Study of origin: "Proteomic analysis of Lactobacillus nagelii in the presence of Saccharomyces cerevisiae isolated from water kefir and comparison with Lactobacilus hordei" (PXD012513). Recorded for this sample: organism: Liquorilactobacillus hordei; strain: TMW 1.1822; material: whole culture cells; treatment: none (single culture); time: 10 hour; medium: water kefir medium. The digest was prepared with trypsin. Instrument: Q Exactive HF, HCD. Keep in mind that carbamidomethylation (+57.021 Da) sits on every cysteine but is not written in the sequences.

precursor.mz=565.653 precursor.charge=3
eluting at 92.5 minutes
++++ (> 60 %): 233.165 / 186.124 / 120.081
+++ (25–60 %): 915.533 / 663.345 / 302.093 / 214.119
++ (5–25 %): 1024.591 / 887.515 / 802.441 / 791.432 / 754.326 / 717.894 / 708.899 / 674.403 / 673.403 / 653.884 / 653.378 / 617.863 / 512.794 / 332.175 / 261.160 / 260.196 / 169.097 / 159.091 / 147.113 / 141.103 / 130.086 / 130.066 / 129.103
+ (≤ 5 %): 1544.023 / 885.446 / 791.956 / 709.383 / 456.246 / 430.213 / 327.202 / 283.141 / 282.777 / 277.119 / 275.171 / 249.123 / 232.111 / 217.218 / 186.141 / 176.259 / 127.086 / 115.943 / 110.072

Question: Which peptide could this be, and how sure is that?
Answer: LFEAPLHEINASLIK - 0.99

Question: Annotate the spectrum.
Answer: 120.081 -> F immonium, 233.165 -> a2, 147.113 -> y1, 617.863 -> y11 2+, 261.160 -> b2, 512.794 -> y9 2+, 708.899 -> y13-H2O 2+, 791.432 -> y14 2+, 169.097 -> int(AP), 129.103 -> y1-H2O, 653.884 -> y12 2+ isotope, 653.378 -> y12 2+, 130.086 -> y1-NH3, 1024.591 -> y9, 887.515 -> y8, 717.894 -> y13 2+, 260.196 -> y2, 141.103 -> int(AP-CO), 709.383 -> b13-H2O 2+, 110.072 -> H immonium, 249.123 -> int(FE-CO), 277.119 -> int(FE)

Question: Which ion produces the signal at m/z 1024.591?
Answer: At m/z 1024.591 the ion is y9, which denotes the last 9 residues (HEINASLIK), charge 1+.

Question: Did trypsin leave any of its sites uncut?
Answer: Count: 0.

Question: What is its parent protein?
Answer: 6-carboxy-5,6,7,8-tetrahydropterin synthase (BSQ49_04455, A0A3S6QPC4, Liquorilactobacillus hordei), residues 92 to 106.